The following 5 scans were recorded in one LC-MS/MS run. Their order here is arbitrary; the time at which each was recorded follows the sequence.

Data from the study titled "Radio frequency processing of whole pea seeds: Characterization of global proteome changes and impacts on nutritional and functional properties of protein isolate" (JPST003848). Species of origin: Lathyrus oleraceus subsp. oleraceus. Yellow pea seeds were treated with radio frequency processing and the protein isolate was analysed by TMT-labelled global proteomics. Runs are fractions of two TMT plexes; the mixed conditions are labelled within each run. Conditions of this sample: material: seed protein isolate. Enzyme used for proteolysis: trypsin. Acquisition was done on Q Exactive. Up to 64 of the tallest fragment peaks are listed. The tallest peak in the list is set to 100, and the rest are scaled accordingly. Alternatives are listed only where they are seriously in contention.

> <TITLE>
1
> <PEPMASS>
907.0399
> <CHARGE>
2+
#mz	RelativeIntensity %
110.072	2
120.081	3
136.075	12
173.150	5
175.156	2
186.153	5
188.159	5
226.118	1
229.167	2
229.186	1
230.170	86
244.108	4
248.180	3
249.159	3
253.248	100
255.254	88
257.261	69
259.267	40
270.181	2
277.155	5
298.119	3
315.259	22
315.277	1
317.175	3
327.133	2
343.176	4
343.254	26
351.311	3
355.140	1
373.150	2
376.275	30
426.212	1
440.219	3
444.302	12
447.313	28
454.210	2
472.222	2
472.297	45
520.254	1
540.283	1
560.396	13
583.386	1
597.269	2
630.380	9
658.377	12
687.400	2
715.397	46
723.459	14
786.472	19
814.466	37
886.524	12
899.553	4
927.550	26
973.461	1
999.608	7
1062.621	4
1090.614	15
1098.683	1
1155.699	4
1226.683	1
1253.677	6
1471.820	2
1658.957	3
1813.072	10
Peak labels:
m/z 136.08: immonium Y
m/z 230.17: cleaved tag
m/z 244.11: WG internal
m/z 249.16: LY-CO internal
m/z 270.18: GVL internal
m/z 277.16: LY internal
m/z 315.26: a(1)
m/z 327.13: YY internal
m/z 343.18: WGV internal
m/z 343.25: b(1)
m/z 355.14: EWG-H2O internal
m/z 373.15: EWG internal
m/z 376.28: y(1)
m/z 440.22: LYY internal
m/z 444.30: a(2)
m/z 447.31: y(2)
m/z 472.22: EWGV internal
m/z 472.30: b(2)
m/z 560.40: y(3)
m/z 630.38: a(3)
m/z 658.38: b(3)
m/z 687.40: a(4)
m/z 715.40: b(4)
m/z 723.46: y(4)
m/z 786.47: a(5)
m/z 814.47: b(5)
m/z 886.52: y(5)
m/z 899.55: a(6)
m/z 927.55: b(6)
m/z 999.61: y(6)
m/z 1062.62: a(7)
m/z 1090.61: b(7)
m/z 1098.68: y(7)
m/z 1155.70: y(8)
m/z 1253.68: b(8)
m/z 1813.07: precursor
Potential peptides:
#1 [TMT6plex]-LEWGVLYYIAK[TMT6plex] (confidence 99%)
RT: 87.8 min

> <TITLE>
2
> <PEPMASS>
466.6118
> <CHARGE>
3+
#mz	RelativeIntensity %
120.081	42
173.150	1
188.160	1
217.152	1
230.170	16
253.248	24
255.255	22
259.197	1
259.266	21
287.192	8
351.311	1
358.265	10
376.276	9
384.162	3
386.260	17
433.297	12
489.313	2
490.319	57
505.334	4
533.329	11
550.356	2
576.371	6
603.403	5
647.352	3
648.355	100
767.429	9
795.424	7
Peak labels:
m/z 120.08: immonium F
m/z 217.15: y(2)++
m/z 230.17: cleaved tag
m/z 259.20: a(1)
m/z 287.19: b(1)
m/z 358.27: a(2)
m/z 376.28: y(1)
m/z 386.26: b(2)
m/z 433.30: y(2)
m/z 490.32: y(3)
m/z 505.33: a(3)
m/z 533.33: b(3)
m/z 603.40: y(4)
m/z 648.36: b(4)
m/z 767.43: a(5)
m/z 795.42: b(5)
Potential peptides:
#1 [TMT6plex]-GVFDFLGGK[TMT6plex] (confidence 99%)
RT: 72.5 min

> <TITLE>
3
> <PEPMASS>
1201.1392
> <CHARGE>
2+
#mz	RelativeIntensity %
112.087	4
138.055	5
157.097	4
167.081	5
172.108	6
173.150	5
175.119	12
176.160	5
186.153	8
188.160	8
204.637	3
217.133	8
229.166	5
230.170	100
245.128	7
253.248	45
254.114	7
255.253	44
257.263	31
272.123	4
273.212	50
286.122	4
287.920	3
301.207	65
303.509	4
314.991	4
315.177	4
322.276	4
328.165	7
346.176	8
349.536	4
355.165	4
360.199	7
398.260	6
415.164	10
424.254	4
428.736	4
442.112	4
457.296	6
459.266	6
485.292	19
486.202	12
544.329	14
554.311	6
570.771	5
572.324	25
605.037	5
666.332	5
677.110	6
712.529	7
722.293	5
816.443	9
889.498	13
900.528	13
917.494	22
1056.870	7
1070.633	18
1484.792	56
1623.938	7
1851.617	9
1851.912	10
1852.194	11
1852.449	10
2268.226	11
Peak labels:
m/z 112.09: immonium R-NH3
m/z 175.12: y(1)
m/z 230.17: cleaved tag
m/z 254.11: PSS-H2O internal
m/z 272.12: PSS internal
m/z 273.21: a(1)
m/z 286.12: PGM internal
m/z 301.21: b(1)
m/z 328.17: PFT-H2O internal
m/z 346.18: PFT internal
m/z 360.20: y(4)
m/z 398.26: b(2)
m/z 415.16: PGME internal
m/z 457.30: a(3)
m/z 459.27: y(5)
m/z 485.29: b(3)
m/z 486.20: PGMEA internal
m/z 544.33: a(4)
m/z 554.31: b(4)-H2O
m/z 572.32: b(4)
m/z 816.44: b(6)
m/z 889.50: a(7)
m/z 900.53: y(10)
m/z 917.49: b(7)
m/z 1070.63: y(12)
m/z 1484.79: y(16)
Potential peptides:
#1 [TMT6plex]-APSSPFTPGMEAVGIVTAVGAGR (confidence 99%)
RT: 78.9 min

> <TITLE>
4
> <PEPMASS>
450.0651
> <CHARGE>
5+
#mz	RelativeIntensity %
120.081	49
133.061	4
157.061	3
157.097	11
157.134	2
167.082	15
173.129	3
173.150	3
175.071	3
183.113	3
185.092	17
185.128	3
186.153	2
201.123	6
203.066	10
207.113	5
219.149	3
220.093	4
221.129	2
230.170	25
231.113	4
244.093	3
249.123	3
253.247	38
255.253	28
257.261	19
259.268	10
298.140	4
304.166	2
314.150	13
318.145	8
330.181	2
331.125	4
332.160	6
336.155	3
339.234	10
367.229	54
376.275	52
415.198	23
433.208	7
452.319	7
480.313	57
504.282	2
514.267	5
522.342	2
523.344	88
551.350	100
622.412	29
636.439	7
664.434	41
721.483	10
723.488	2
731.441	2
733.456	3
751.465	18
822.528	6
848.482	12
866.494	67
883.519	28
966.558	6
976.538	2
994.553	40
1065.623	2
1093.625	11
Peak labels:
m/z 120.08: immonium F
m/z 157.10: PS-CO internal
m/z 157.13: LA-CO internal
m/z 167.08: PS-H2O internal
m/z 173.13: LS-CO internal
m/z 175.07: SD-CO internal
m/z 183.11: LS-H2O internal
m/z 185.09: PS internal
m/z 185.13: LA internal
m/z 201.12: LS internal
m/z 203.07: SD internal
m/z 221.13: FT-CO internal
m/z 230.17: cleaved tag
m/z 231.11: FT-H2O internal
m/z 244.09: DQ internal
m/z 249.12: FT internal
m/z 314.15: PSF-H2O internal
m/z 318.15: SFT-H2O internal
m/z 331.13: SDQ internal
m/z 332.16: PSF internal
m/z 336.16: SFT internal
m/z 339.23: a(1)
m/z 367.23: b(1)
m/z 376.28: y(1)
m/z 433.21: PSFT internal
m/z 452.32: a(2)
m/z 480.31: b(2)
m/z 523.34: y(2)
m/z 551.35: b(3)
m/z 622.41: y(3)
m/z 636.44: a(4)
m/z 664.43: b(4)
m/z 721.48: y(4)
m/z 733.46: b(5)-H2O
m/z 751.47: b(5)
m/z 822.53: y(5)
m/z 848.48: y(13)++
m/z 866.49: b(6)
m/z 966.56: a(7)
m/z 976.54: b(7)-H2O
m/z 994.55: b(7)
m/z 1065.62: a(8)
m/z 1093.63: b(8)
Potential peptides:
#1 [TMT6plex]-HLALSDQVPSFTVVFK[TMT6plex] (confidence 99%)
RT: 72.5 min

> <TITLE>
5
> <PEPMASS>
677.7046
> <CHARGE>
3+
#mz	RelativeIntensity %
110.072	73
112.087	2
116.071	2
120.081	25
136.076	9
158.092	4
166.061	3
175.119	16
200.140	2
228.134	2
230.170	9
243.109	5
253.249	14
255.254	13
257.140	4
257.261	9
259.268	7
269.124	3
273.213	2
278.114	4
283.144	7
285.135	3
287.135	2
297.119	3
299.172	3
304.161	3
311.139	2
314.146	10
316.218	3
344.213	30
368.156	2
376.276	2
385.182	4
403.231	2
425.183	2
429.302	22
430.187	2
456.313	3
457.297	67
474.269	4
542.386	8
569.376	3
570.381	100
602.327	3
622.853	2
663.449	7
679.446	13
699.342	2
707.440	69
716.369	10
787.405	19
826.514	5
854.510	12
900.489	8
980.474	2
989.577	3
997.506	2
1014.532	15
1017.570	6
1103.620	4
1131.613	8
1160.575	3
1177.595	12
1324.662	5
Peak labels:
m/z 110.07: immonium H
m/z 112.09: immonium R-NH3
m/z 120.08: immonium F
m/z 136.08: immonium Y
m/z 158.09: y(1)-NH3
m/z 175.12: y(1)
m/z 200.14: NL-CO internal
m/z 228.13: NL internal
m/z 230.17: cleaved tag
m/z 243.11: NQ internal
m/z 257.14: HF-CO internal
m/z 278.11: YN internal
m/z 283.14: FY-CO internal
m/z 285.14: HF internal
m/z 287.14: y(2)-NH3
m/z 299.17: NLA internal
m/z 304.16: y(2)
m/z 311.14: FY internal
m/z 314.15: ANQ internal
m/z 316.22: a(1)
m/z 344.21: b(1)
m/z 385.18: ANQA internal
m/z 403.23: y(3)
m/z 425.18: FYN internal
m/z 429.30: a(2)
m/z 457.30: b(2)
m/z 474.27: y(4)
m/z 542.39: a(3)
m/z 570.38: b(3)
m/z 602.33: y(5)
m/z 622.85: b(8)++
m/z 679.45: a(4)
m/z 699.34: y(6)-NH3
m/z 707.44: b(4)
m/z 716.37: y(6)
m/z 787.41: y(7)
m/z 826.51: a(5)
m/z 854.51: b(5)
m/z 900.49: y(8)
m/z 989.58: a(6)
m/z 997.51: y(9)-NH3
m/z 1014.53: y(9)
m/z 1017.57: b(6)
m/z 1103.62: a(7)
m/z 1131.61: b(7)
m/z 1160.58: y(10)-NH3
m/z 1177.60: y(10)
m/z 1324.66: y(11)
Potential peptides:
#1 [TMT6plex]-NIIHFYNLANQAVER (confidence 99%)
RT: 57.5 min